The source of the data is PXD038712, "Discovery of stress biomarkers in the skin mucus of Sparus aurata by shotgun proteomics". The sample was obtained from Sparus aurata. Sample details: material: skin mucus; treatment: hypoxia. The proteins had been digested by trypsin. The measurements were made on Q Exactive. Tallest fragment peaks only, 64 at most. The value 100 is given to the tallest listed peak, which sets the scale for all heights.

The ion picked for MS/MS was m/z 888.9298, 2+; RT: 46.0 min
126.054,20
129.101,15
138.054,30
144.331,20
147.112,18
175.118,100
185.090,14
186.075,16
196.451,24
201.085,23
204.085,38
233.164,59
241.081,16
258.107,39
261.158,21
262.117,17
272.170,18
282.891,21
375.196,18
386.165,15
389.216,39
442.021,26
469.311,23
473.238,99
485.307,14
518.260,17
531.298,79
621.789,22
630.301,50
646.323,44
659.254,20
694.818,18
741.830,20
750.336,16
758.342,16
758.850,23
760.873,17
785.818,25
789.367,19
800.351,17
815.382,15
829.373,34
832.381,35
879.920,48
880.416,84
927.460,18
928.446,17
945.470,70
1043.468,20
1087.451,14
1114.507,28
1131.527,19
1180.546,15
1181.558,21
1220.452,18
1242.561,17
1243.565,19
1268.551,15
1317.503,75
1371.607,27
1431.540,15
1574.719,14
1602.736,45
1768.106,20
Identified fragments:
  175.118 y(1) +R
  375.196 y(3) +AE
  531.298 y(4) +R
  945.470 y(8)
  473.238 y(8)++
  630.301 y(11)++ +QAD
  694.818 y(12)++ +E
  758.850 y(13)++ +Q
  261.158 b(2) +FL
  389.216 b(3) +Q
  518.260 b(4) +E
  646.323 b(5) +Q
  832.381 b(7) +AD
  1131.527 b(10) +VAE
  1602.736 b(14)
  758.342 y(6)-NH3
  829.373 y(7)-NH3
  927.460 y(8)-H2O
  928.446 y(8)-NH3
  1043.468 y(9)-NH3
  1242.561 y(11)-NH3
  621.789 y(11)-NH3++
  1371.607 y(12)-NH3
  750.336 y(13)-NH3++
  1114.507 b(10)-NH3
  233.164 a(2)
  879.920 prec-H2O++
  880.416 prec-NH3++
  201.085 int(AE)
  258.107 int(QE)
  386.165 int(QEQ)
  1243.565 y(11)-NH3 13C
Candidate: FLQEQADVAEDRAER, 0.99
Mods: none | Bonds covered: 9 of 14 | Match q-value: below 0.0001 | Observed mass: 1775.845 Da | Residues the ladder does not order: F1-L2, A6-D7, V8-E10, A13-E14